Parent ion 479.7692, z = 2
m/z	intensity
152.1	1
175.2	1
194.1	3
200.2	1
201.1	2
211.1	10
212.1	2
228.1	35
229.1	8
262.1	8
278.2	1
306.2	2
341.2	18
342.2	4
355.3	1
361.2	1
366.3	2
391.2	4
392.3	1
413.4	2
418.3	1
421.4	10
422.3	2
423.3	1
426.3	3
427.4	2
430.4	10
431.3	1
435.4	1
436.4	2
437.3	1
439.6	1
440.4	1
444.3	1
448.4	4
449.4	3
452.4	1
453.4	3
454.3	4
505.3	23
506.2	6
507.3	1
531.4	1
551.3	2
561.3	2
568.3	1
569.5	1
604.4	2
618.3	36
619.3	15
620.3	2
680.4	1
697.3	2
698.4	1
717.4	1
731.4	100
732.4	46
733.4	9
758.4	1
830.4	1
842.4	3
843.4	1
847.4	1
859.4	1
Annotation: 262.1 y2 +SR, 391.2 y3 +E, 505.3 y4 +N, 618.3 y5 +L, 731.4 y6 +L, 430.4 y7^2 +Q, 228.1 b2 +VQ, 341.2 b3 +L, 454.3 b4 +L, 697.3 b6 +NE, 842.4 y7-NH3, 421.4 y7-H2O^2, 211.1 b2-NH3, 426.3 a4, 392.3 y3+i, 506.2 y4+i, 619.3 y5+i, 698.4 b6+i, 732.4 y6+i, 843.4 y7-NH3+i
Candidate sequences:
- VQLLNESR, probability 99%
PTMs: none; Elemental formula: C40H71N13O14; Theoretical neutral mass: 957.5243 Da; Error: -0.5 ppm; Cleavages seen: 6 of 7; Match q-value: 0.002; Measured neutral mass: 957.524 Da; Residues the ladder does not order: S7-R8

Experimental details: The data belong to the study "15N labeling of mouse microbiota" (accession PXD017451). Sample conditions: organism: Mus musculus gut microbiota; material: stool; treatment: 15N-labelled diet; mixture: labelled sample plus unlabelled day 0 reference. Digestion enzyme: trypsin. Instrument and fragmentation method: LTQ Orbitrap Elite, CID. The fragment scans are low resolution (about ±0.5 m/z).